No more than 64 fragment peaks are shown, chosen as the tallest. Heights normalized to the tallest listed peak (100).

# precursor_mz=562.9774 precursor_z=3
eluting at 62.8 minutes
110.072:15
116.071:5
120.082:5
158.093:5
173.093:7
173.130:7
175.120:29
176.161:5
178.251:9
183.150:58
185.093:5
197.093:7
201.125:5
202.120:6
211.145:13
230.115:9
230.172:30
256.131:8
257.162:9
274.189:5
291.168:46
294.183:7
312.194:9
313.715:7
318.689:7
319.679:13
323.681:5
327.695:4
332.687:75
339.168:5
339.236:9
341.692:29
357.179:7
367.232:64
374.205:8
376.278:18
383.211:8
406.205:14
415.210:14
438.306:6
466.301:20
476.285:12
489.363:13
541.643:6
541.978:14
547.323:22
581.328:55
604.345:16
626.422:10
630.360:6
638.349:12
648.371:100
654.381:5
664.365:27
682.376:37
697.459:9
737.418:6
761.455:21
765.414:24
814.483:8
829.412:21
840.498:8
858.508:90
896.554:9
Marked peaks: imm(H) 110.072, y1-NH3 158.093, int TA 173.093, int TV-CO 173.130, y1 175.120, int PI-CO 183.150, int TV 201.125, int PI 211.145, intact tag 230.172, y2-NH3 257.162, y2 274.189, b3++ 291.168, int PIT-H2O 294.183, int PIT 312.194, b4-H2O++ 332.687, a1 339.236, b4++ 341.692, b1 367.232, b5-H2O++ 406.205, b5++ 415.210, a2 438.306, b2 466.301, y4 476.285, parent-CH4SO+++ 541.643, y5 547.323, b3 581.328, y6-H2O 630.360, y6 648.371, a4 654.381, b4-H2O 664.365, b4 682.376, y7 761.455, b5-CH4SO 765.414, b5 829.412, y8-H2O 840.498, y8 858.508
Leading candidate: (tmt)-HVDTM(ox)PITATTVR (0.99)
Molecular formula: C69[13C]4H124N19[15N]O23S
Calculated mass: 1685.8973 Da
Precursor mass error: +7.7 ppm
Source protein: Aspartate-semialdehyde dehydrogenase (asd, B8FQZ0)
Protein positions: 220-232
Protein's organism: Desulfitobacterium hafniense
Precursor neutral mass: 1685.910 Da
Stretches of unproven order: none

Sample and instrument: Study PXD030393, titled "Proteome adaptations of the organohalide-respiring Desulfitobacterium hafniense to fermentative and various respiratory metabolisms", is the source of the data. Species: Desulfitobacterium hafniense DCB-2. Peptides were produced with trypsin as the protease. The spectra come from Orbitrap Fusion Lumos, and fragmentation was by HCD.